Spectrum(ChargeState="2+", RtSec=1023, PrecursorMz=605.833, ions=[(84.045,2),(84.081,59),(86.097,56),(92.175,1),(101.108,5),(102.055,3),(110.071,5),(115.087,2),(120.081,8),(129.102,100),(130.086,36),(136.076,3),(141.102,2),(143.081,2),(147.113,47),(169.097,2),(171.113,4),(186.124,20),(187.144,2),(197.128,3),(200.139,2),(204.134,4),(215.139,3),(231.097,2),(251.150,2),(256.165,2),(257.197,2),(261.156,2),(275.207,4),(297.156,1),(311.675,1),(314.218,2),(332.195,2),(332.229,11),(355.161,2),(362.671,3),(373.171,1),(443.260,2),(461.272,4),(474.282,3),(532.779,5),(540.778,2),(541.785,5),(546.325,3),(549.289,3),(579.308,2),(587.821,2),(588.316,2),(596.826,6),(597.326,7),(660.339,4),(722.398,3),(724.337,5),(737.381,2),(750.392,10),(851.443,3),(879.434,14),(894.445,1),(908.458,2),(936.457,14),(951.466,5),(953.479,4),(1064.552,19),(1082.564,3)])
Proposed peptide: IGFRFEEGKK (0.99)
PTMs: none
Formula: C56H87N15O15
Backbone bonds with an ion: 7 of 9
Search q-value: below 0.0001
Taxon: Aliivibrio salmonicida
Measured neutral mass: 1209.651 Da
Residues the ladder does not order: F3-R4, F5-E6
Matched peaks: 84.045 = imm(E-18) | 84.081 = imm(K-17) | 86.097 = imm(L/I) | 101.108 = imm(K) | 102.055 = imm(E) | 120.081 = imm(F) | 129.102 = y1-18 | 130.086 = y1-17 | 147.113 = y1 | 171.113 = b2 | 186.124 = internal GK | 257.197 = y2-18 | 275.207 = y2 | 314.218 = y3-18 | 332.229 = y3 | 443.260 = y4-18 | 461.272 = y4 | 474.282 = b4 | 532.779 = b9^2+ | 540.778 = y9-17^2+ | 549.289 = y9^2+ | 596.826 = parent-18^2+ | 597.326 = parent-18^2+ isotope | 722.398 = a6 | 737.381 = y6 | 750.392 = b6 | 851.443 = a7 | 879.434 = b7 | 908.458 = a8 | 936.457 = b8 | 1064.552 = b9

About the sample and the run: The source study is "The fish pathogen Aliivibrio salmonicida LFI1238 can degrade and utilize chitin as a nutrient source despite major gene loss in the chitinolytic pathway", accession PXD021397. Organism: Aliivibrio salmonicida LFI1238. The peptides result from digestion with trypsin. Instrument = Q Exactive; fragmentation = HCD.